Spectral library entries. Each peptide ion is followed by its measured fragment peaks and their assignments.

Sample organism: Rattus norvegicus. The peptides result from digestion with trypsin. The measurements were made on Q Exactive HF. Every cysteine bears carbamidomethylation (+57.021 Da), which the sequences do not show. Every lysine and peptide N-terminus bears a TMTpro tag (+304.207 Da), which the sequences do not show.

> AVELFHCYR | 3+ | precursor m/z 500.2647
  110.071 : 479 [imm(H)]
  112.087 : 17 [imm(R-17)]
  120.069 : 16
  120.081 : 527 [imm(F)]
  136.076 : 21 [imm(Y)]
  143.118 : 22
  155.093 : 27
  158.092 : 29 [y1-17]
  166.061 : 15
  175.119 : 120 [y1]
  215.139 : 15
  229.082 : 36
  229.118 : 18 [internal VE]
  230.170 : 29
  231.061 : 17
  233.165 : 16
  257.140 : 27 [internal FH-28]
  268.108 : 21
  285.135 : 72 [internal FH]
  296.106 : 54 [internal CY-28]
  298.097 : 83 [internal HC]
  302.098 : 63
  305.214 : 53 [whole tag]
  321.156 : 20 [y2-17]
  323.225 : 27
  324.101 : 21 [internal CY]
  338.182 : 94 [y2]
  348.256 : 51 [a1]
  375.248 : 16
  376.251 : 343 [b1]
  418.298 : 15
  443.149 : 14
  445.165 : 37 [internal FHC]
  447.325 : 42 [a2]
  451.320 : 49
  461.160 : 17 [internal HCY]
  474.316 : 18
  475.320 : 390 [b2]
  481.186 : 68 [y3-17]
  498.213 : 443 [y3]
  544.261 : 29
  575.239 : 17
  576.367 : 81 [a3]
  599.231 : 42
  603.360 : 36
  604.362 : 813 [b3]
  618.245 : 88 [y4-17]
  635.272 : 999 [y4]
  689.452 : 59 [a4]
  691.331 : 15
  716.443 : 15
  717.447 : 319 [b4]
  765.314 : 43 [y5-17]
  782.340 : 591 [y5]
  792.323 : 16
  836.520 : 33 [a5]
  864.515 : 90 [b5]
  895.424 : 232 [y6]
  1006.456 : 48 [y7-18]
  1007.446 : 18 [y7-17]
  1024.467 : 219 [y7]
  1123.535 : 175 [y8]
  1194.572 : 57
  1339.648 : 33
Conf.: almost certain, 99%